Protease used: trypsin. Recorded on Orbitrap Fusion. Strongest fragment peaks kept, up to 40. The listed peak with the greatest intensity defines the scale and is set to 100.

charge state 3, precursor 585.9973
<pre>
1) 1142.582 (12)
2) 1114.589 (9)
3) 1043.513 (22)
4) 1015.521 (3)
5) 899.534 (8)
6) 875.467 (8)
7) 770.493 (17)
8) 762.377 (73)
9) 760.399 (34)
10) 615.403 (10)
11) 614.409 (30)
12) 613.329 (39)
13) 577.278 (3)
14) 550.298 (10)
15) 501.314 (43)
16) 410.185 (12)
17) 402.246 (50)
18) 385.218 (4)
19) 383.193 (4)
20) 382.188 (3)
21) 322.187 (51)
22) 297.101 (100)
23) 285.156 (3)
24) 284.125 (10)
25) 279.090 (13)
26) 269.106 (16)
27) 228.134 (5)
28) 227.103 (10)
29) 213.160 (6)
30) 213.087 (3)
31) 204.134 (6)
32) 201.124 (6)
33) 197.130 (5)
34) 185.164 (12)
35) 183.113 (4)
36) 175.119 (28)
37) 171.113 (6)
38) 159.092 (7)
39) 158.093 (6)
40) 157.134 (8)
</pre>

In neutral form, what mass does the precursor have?
1754.970 Da = 3 × (m/z − 1.00728).

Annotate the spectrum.
y1 +R (175.119), y4 +GAV (402.246), y5 +V (501.314), y8 +GVL (770.493), y9 +E (899.534), b3 +LRD (385.218), b5 +ID (613.329), b6 +F (760.399), b9 +PEG (1043.513), b10 +V (1142.582), y1-NH3 (158.093), a9 (1015.521), a10 (1114.589), internal-AV (171.113), internal-VL-CO (185.164), internal-VL (213.160), internal-PE (227.103), internal-VGA (228.134), internal-PEG (284.125), internal-PEGV (383.193)

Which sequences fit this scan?
LRDIDFPEGVLVGAVR
Reliability: 99%
Alternative assignments: none found

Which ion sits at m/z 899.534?
m/z 899.534 is identified as y9, representing the last 9 residues (EGVLVGAVR), charge 1+.